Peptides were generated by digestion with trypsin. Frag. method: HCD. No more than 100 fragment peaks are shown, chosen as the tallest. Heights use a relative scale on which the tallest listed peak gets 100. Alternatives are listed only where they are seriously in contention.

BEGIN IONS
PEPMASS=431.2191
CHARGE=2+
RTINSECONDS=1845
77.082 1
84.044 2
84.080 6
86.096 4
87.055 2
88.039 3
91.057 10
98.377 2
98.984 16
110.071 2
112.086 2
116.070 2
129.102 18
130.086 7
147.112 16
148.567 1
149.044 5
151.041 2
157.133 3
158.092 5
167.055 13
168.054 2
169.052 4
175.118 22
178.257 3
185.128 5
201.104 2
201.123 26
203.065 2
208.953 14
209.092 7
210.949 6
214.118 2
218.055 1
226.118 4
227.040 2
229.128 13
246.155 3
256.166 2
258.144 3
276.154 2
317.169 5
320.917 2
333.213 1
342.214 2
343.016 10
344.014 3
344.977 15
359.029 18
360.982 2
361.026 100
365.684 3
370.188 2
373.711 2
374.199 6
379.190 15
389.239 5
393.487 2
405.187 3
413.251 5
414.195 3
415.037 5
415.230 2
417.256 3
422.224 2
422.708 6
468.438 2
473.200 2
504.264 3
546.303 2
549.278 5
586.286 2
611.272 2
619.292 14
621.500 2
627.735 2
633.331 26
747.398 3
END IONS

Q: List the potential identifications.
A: NKDDLEK 0.99

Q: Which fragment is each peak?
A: 147.112 y1 | 276.154 y2 | 389.239 y3 | 504.264 y4 | 619.292 y5 | 747.398 y6 | 374.199 y6^2 | 473.200 b4 | 586.286 b5 | 129.102 y1-H2O | 130.086 y1-NH3 | 258.144 y2-H2O | 365.684 y6-NH3^2 | 226.118 b2-NH3 | 87.055 a1 | 422.708 precursor-NH3^2 | 84.044 E-H2O immonium | 84.080 K-NH3 immonium | 86.096 L/I immonium | 88.039 D immonium

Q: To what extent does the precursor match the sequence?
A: Compared with the calculated m/z (431.2193), the error amounts to -0.4 ppm.